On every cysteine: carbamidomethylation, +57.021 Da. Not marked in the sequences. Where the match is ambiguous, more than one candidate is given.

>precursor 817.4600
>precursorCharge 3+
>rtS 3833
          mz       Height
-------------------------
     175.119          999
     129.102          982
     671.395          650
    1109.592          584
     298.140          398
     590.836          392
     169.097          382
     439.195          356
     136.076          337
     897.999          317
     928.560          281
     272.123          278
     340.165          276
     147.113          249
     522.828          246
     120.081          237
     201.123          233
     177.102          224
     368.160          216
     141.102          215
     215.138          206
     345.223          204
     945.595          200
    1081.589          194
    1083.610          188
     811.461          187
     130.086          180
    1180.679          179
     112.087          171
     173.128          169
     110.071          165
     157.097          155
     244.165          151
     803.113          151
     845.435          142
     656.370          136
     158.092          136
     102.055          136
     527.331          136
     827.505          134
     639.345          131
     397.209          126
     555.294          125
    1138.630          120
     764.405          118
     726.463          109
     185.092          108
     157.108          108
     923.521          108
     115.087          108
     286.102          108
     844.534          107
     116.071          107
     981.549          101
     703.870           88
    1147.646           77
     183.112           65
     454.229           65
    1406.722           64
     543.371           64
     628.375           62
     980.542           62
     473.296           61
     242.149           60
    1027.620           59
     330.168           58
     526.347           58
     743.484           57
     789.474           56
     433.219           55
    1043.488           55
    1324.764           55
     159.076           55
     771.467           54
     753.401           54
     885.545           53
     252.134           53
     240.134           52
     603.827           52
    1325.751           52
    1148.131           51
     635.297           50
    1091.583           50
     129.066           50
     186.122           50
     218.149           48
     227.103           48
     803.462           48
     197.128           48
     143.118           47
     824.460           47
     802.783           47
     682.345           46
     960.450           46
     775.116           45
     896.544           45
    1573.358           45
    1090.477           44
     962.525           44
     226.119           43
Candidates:
1. ELKREPAVGEPAEVTTTVLVRR: 0.99
Mods: none | Elemental formula: C106H184N32O34 | Error: -2.9 ppm | Explained intensity: 44% | Bonds covered: 14 of 21 | Protein: Intercellular adhesion molecule 1 (ICAM1, P05362) | Species: Homo sapiens | Order taken from the database: E1-R4, P6-A7, T17-V18, L19-R21
Peaks accounted for:
175.12: y1
543.37: y4
743.48: y6
844.53: y7
473.30: y8²⁺
522.83: y9²⁺
671.40: y12²⁺
898.00: y17²⁺
962.53: y18²⁺
527.33: b4
656.37: b5
824.46: b7
923.52: b8
980.54: b9
1109.59: b10
555.29: b10²⁺
603.83: b11²⁺
639.35: b12²⁺
1406.72: b13
703.87: b13²⁺
753.40: b14²⁺
1138.63: b21²⁺
157.11: y1-H2O
158.09: y1-NH3
526.35: y4-NH3
726.46: y6-NH3
827.51: y7-NH3
928.56: y8-NH3
1027.62: y9-NH3
1324.76: y12-NH3
1091.58: b10-H2O
845.44: b16-H2O²⁺
102.06: a1
215.14: a2
628.38: a5
811.46: p-H2O³⁺
298.14: int(EPA)
397.21: int(EPAV)
454.23: int(PAVGE)
112.09: immonium R-NH3

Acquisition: Taxonomy: Homo sapiens. The sample: strain: HUVEC (primary human umbilical vein endothelial cells); material: endothelial cells; treatment: interleukin 1-beta; extract: cytoplasmic fraction; method: Q Exactive, data-dependent acquisition, label-free. The proteins had been digested by trypsin. Fragmentation | HCD.